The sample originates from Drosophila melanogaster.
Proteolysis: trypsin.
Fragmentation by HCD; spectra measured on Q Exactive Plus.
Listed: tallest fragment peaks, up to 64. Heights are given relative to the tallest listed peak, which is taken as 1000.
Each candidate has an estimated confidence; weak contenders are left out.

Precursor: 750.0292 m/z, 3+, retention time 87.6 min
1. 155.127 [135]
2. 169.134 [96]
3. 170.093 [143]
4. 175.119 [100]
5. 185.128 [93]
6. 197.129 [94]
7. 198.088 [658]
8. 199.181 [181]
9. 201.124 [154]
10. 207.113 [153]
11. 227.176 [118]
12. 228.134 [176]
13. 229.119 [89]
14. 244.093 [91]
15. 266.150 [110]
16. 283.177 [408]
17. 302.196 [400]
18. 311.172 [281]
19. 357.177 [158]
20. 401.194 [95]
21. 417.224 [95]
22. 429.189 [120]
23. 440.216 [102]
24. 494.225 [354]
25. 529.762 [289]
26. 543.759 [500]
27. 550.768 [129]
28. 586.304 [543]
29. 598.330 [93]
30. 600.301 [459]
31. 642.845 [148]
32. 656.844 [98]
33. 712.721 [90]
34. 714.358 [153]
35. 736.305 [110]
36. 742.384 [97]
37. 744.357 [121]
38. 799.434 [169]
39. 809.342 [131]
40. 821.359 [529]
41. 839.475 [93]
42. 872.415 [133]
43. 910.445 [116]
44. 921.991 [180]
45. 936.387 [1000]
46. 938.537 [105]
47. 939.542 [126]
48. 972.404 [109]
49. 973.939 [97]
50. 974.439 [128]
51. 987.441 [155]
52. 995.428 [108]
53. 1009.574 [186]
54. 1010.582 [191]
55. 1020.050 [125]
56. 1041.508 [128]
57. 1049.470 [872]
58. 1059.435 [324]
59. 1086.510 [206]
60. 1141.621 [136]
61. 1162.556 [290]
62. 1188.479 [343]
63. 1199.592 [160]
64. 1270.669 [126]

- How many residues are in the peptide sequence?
  Residue count: 20.

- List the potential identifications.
  YAGHGSYK[Label:13C(6)15N(2)]DVIIDGSMEDFK[Label:13C(6)15N(2)]
Conf.: near certain, 99%

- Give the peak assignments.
  155.127 -> y1, 199.181 -> II-CO internal, 201.124 -> ID-CO internal, 207.113 -> a2, 227.176 -> II internal, 229.119 -> ID internal, 302.196 -> y2, 401.194 -> a4, 417.224 -> y3, 429.189 -> b4, 494.225 -> b9++, 543.759 -> b10++, 600.301 -> b11++, 656.844 -> b12++, 714.358 -> b13++, 736.305 -> b7, 821.359 -> y7, 872.415 -> b8, 910.445 -> y16++, 936.387 -> y8, 973.939 -> b18++, 974.439 -> b18++ 13C, 987.441 -> b9, 1049.470 -> y9, 1086.510 -> b10, 1162.556 -> y10, 1199.592 -> b11

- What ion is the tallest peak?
  At m/z 936.387: y8, corresponding to the last 8 residues (DGSMEDFK), charge 1+.

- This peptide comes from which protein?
  EG:22E5.5 protein (EG:22E5.5, Q7K7B5), residues 583 to 602; number of other genes with the same peptide: 1.

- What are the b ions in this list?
  b4, b7, b8, b9, b10, b11, b12, b13 and b18.